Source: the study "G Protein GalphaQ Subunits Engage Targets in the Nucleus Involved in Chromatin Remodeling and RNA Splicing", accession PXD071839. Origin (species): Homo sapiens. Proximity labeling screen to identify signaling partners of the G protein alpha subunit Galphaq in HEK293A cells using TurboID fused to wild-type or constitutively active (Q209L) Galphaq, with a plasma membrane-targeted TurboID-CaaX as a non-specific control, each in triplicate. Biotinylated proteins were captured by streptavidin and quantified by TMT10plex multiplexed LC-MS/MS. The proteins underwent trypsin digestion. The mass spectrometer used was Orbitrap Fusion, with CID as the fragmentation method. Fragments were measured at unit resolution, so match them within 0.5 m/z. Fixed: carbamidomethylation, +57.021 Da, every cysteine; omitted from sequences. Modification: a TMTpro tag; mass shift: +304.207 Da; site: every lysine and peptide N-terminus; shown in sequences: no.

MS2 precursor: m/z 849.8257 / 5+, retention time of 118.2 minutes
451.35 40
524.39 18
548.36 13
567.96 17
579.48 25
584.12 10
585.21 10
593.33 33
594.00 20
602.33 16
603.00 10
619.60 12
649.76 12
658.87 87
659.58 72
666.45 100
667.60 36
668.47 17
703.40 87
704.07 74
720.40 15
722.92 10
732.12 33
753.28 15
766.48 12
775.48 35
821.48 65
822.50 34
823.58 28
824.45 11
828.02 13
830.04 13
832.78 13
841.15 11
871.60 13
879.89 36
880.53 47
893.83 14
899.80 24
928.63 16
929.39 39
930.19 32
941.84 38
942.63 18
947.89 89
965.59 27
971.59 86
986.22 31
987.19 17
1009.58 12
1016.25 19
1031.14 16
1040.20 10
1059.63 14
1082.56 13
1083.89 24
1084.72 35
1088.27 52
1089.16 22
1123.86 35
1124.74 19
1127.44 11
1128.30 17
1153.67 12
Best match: SAQETPESSLAGSPDTESPVLVNDYEAESGNISQK
Posterior probability: 0.90
Modifications: only the fixed ones
Monoisotopic mass: 4244.0741 Da
Error: +4.2 ppm
Explained intensity: 21%
Cleavages seen: 8 of 34
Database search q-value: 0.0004
Assignments:
  666.45 y3
  821.48 b5
  451.35 y1
  667.60 y3 13C
  822.50 b5 13C
  986.22 y15²⁺
  579.48 y2
  1031.14 b18-H2O²⁺
  720.40 b4
  619.60 y9²⁺
  1040.20 b18²⁺